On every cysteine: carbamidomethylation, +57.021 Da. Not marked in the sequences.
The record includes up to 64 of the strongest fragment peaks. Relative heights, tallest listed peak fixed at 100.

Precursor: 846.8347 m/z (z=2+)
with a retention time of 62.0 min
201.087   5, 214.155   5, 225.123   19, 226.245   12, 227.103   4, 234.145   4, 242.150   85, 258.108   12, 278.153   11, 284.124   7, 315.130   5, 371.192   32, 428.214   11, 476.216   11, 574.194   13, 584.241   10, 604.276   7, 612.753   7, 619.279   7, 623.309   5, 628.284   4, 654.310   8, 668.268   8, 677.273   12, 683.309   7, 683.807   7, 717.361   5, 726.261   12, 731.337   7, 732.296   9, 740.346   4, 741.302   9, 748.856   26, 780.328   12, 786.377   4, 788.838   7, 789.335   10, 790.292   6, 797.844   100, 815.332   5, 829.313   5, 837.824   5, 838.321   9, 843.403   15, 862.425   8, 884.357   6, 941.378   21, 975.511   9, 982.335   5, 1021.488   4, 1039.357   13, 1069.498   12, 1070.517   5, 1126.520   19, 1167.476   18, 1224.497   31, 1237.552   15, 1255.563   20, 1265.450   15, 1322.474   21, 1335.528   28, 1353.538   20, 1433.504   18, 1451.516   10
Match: IQEGPEGS[Phospho]LQS[Phospho]EMK (0.99)
Modified residues: phosphorylation on S8 and phosphorylation on S11
Precursor mass error: +2.0 ppm
Intensity explained: 68%
Bond coverage: 9 of 13
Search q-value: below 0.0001
Observed mass: 1691.655 Da
Fragment ions:
201.087   5 "n/a", 214.155   5 "a2", 225.123   19 "b2-NH3", 226.245   12 "n/a", 227.103   4 "internal PE", 234.145   4 "n/a", 242.150   85 "b2", 258.108   12 "internal QE", 278.153   11 "y2", 284.124   7 "internal EGP", 315.130   5 "internal QEG", 371.192   32 "b3", 428.214   11 "b4", 476.216   11 "y4-H3PO4", 574.194   13 "y4", 584.241   10 "y10-H3PO4(2+)", 604.276   7 "y5-H3PO4", 612.753   7 "y11-H3PO4(2+)", 619.279   7 "n/a", 623.309   5 "n/a", 628.284   4 "n/a", 654.310   8 "b6", 668.268   8 "n/a", 677.273   12 "y12-H3PO4(2+)", 683.309   7 "n/a", 683.807   7 "n/a", 717.361   5 "y6-H3PO4", 726.261   12 "y12(2+)", 731.337   7 "n/a", 732.296   9 "n/a", 740.346   4 "n/a", 741.302   9 "y13-H3PO4(2+)", 748.856   26 "n/a", 780.328   12 "n/a", 786.377   4 "n/a", 788.838   7 "n/a", 789.335   10 "n/a", 790.292   6 "y13(2+)", 797.844   100 "parent-H3PO4(2+)", 815.332   5 "y6", 829.313   5 "n/a", 837.824   5 "parent-H2O(2+)", 838.321   9 "parent-NH3(2+)", 843.403   15 "n/a", 862.425   8 "n/a", 884.357   6 "y7-H3PO4", 941.378   21 "y8-H3PO4", 975.511   9 "n/a", 982.335   5 "y7", 1021.488   4 "b10-H3PO4", 1039.357   13 "y8", 1069.498   12 "n/a", 1070.517   5 "n/a", 1126.520   19 "n/a", 1167.476   18 "y10-H3PO4", 1224.497   31 "y11-H3PO4", 1237.552   15 "n/a", 1255.563   20 "n/a", 1265.450   15 "y10", 1322.474   21 "y11", 1335.528   28 "n/a", 1353.538   20 "y12-H3PO4", 1433.504   18 "y12-H2O", 1451.516   10 "y12"

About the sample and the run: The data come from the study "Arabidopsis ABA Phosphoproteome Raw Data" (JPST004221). Sampled organism(s): Arabidopsis thaliana. Sample details: strain: Col-0; genotype: wild type; material: root; treatment: abscisic acid (ABA); dose: 50 µM; time: 0 min; extract: phosphopeptide enrichment (HAMMOC). Proteins were subjected to digestion with trypsin. Note that the data were acquired on Q Exactive with HCD fragmentation.